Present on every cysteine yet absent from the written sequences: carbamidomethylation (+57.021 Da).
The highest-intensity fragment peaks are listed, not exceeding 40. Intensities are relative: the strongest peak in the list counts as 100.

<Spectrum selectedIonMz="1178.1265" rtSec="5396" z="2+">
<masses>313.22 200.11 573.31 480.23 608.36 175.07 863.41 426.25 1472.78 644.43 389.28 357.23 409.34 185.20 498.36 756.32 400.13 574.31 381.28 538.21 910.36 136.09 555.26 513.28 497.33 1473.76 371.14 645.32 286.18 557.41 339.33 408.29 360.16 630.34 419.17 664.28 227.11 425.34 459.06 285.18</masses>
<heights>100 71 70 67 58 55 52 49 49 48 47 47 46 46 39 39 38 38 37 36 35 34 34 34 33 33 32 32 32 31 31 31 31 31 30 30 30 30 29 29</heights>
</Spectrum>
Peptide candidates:
- QALLAQMQPGSAALIFAAPEATR (fairly confident)
PTMs: none | Formula: C104H171N29O31S | Theoretical neutral mass: 2354.2417 Da | Precursor mass error: -1.4 ppm | Backbone bonds with an ion: 8 of 22 | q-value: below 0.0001 | Measured neutral mass: 2354.238 Da
Peak identities: y1 (175.07), b2 (200.11), a3 (285.18), b3 (313.22), b4-H2O (408.29), b4-NH3 (409.34), b4 (426.25), b5 (497.33), y5 (573.31), b6-NH3 (608.36), y6 (644.43), b7 (756.32)

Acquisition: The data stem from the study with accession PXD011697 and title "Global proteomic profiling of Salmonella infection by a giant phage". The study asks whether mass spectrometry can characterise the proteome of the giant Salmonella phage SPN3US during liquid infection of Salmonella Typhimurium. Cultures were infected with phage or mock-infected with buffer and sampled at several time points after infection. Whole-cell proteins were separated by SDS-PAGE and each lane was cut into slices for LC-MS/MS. Experimental condition: organism: Salmonella enterica serovar Typhimurium; material: cells; medium: M9CA medium with glucose. The sample was digested using trypsin. Instrument for these spectra: Orbitrap Fusion Lumos. Fragment tolerance: 0.5 m/z.